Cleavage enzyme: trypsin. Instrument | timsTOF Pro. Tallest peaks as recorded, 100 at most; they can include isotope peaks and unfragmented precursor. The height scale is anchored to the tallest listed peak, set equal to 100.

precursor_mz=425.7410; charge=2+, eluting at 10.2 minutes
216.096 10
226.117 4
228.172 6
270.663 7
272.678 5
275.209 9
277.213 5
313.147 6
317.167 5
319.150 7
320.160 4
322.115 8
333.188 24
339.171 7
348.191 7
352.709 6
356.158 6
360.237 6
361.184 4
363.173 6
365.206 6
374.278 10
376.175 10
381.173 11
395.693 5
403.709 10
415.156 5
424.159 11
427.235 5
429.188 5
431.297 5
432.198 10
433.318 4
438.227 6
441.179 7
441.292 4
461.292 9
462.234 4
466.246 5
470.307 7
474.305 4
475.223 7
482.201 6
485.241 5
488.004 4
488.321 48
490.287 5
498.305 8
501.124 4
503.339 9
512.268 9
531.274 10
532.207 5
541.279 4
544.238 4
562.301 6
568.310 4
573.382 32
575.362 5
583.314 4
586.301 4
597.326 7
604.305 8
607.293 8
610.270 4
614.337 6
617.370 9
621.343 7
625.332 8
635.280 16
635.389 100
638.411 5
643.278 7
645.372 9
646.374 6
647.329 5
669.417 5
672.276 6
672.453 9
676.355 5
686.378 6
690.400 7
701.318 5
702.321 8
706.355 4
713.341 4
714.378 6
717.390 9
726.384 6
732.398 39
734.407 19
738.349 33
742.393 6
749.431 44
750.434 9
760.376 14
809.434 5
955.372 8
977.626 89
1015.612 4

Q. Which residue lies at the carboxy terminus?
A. The residue is lysine (K).

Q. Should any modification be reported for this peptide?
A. None.

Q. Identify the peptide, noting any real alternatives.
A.
- TNFGGVKK - firm, 99%

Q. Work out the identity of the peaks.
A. 216.096 -> b2+ | 275.209 -> y2+ | 363.173 -> b3+ | 374.278 -> y3+ | 431.297 -> y4+ | 488.321 -> y5+ | 635.389 -> y6+ | 732.398 -> y7-NH3+ | 749.431 -> y7+ | 750.434 -> y7+ isotope